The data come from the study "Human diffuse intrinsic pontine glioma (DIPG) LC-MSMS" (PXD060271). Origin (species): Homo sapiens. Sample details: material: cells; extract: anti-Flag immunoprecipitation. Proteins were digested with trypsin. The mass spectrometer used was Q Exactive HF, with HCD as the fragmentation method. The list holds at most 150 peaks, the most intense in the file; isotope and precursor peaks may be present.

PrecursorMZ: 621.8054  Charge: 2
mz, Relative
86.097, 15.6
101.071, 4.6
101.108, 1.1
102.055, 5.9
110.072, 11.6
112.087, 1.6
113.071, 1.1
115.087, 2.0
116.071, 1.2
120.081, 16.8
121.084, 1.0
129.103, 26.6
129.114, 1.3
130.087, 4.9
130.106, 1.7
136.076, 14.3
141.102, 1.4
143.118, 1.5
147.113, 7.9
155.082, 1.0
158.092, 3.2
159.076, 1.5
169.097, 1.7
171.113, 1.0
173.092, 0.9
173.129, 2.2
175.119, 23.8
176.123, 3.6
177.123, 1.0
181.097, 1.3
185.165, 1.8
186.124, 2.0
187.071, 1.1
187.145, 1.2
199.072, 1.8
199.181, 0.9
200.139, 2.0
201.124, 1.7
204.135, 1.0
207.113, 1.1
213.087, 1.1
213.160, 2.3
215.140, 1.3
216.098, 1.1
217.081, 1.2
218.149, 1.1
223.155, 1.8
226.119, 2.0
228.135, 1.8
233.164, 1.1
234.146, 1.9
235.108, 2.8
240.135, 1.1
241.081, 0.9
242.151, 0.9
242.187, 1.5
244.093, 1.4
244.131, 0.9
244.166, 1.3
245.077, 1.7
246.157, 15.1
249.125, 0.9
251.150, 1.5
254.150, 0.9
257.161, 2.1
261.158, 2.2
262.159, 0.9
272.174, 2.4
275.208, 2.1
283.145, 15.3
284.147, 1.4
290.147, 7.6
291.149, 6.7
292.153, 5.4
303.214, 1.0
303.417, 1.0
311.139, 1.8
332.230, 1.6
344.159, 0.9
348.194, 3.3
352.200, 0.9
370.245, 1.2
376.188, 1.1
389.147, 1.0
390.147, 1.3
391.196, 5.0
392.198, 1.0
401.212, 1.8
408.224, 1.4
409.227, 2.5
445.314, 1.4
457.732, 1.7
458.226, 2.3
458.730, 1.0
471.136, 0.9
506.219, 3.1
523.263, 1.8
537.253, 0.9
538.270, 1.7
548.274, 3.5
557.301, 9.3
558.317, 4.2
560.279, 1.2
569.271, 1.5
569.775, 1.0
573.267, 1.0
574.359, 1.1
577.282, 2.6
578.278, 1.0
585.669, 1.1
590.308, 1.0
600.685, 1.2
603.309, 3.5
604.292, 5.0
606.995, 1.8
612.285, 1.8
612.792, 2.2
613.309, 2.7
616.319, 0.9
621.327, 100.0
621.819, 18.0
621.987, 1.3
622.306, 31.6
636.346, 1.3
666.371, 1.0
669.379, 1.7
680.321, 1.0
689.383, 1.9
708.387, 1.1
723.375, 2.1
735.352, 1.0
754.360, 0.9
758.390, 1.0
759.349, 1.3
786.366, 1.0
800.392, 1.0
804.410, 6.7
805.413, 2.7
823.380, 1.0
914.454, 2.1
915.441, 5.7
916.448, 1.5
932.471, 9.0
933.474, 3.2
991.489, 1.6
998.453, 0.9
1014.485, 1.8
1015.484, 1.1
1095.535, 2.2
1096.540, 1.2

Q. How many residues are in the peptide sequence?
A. Number of residues: 10.

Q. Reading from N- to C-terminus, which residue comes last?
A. The residue is lysine (K).

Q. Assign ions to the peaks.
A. 147.113 [y1 +K], 275.208 [y2 +K], 332.230 [y3 +G], 445.314 [y4 +L], 574.359 [y5 +E], 689.383 [y6 +D], 804.410 [y7 +D], 932.471 [y8 +Q], 1095.535 [y9 +Y], 548.274 [y9(2+)], 311.139 [b2 +FY], 129.103 [y1-H2O], 130.087 [y1-NH3], 914.454 [y8-H2O], 915.441 [y8-NH3], 457.732 [y8-H2O(2+)], 458.226 [y8-NH3(2+)], 283.145 [a2], 86.097 [imm. L/I], 101.071 [imm. Q], 101.108 [imm. K], 102.055 [imm. E], 120.081 [imm. F], 136.076 [imm. Y], 121.084 [imm. F 13C], 130.106 [y1-H2O 13C], 284.147 [a2 13C], 458.730 [y8-NH3(2+) 13C], 805.413 [y7 13C], 916.448 [y8-NH3 13C], 933.474 [y8 13C], 1096.540 [y9 13C]

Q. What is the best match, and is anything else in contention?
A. FYQDDELGKK
Assignment confidence: 0.99

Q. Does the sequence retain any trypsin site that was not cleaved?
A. Cleavage was missed after K9, for a total of 1.

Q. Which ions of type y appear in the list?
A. y1, y2, y3, y4, y5, y6, y7, y8 and y9.

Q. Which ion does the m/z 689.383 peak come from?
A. The peak at m/z 689.383 belongs to y6, i.e. the last 6 residues (DELGKK), charge 1+.